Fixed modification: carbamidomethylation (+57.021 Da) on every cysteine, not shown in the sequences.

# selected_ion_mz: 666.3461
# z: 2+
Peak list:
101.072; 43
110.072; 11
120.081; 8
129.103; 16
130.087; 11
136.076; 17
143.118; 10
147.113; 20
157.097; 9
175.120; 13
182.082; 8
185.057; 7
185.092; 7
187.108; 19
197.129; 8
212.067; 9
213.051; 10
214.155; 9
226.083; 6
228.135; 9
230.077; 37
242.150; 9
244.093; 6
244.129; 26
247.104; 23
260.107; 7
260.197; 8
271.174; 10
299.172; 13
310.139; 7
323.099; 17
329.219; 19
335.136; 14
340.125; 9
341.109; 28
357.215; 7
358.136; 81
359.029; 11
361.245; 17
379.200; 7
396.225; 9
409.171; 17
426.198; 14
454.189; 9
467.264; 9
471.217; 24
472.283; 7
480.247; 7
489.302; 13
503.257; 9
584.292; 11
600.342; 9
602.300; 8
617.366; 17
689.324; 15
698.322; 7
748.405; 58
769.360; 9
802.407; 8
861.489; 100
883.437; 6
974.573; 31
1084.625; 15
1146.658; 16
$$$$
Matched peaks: immonium Q (101.07), y1-H2O (129.10), y1-NH3 (130.09), y1 (147.11), b2-H2O (212.07), b2-NH3 (213.05), QI-CO internal (214.16), b2 (230.08), QI internal (242.15), MQ internal (260.11), y2 (260.20), b3-H2O (340.13), b3-NH3 (341.11), b3 (358.14), y3 (361.25), b4 (471.22), y4 (489.30), y5-NH3 (600.34), y5 (617.37), b6-NH3 (698.32), y6 (748.41), y7 (861.49), y8 (974.57), y9-H2O (1084.63)
Peptide matches:
  DNQIIMQQTLK | 99%
Modified residues: none
Formula: C56H98N16O19S
Error: -10.4 ppm
Matched intensity: 57%
Bonds covered: 9 of 10
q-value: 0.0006
Measured neutral mass: 1330.678 Da
Cleavage: one end was not made by the enzyme
Order not fixed by the main ion series: D1-N2

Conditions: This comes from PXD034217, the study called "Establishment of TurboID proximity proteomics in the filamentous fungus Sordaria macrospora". The sample derives from Sordaria macrospora. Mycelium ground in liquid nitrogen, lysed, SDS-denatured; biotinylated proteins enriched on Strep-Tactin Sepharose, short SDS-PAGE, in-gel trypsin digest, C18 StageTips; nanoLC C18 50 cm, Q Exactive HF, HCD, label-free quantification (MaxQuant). The digestion used trypsin. The instrument used was Q Exactive HF. Multiply charged fragments may be listed at their singly charged m/z, since the data were charge-deconvoluted.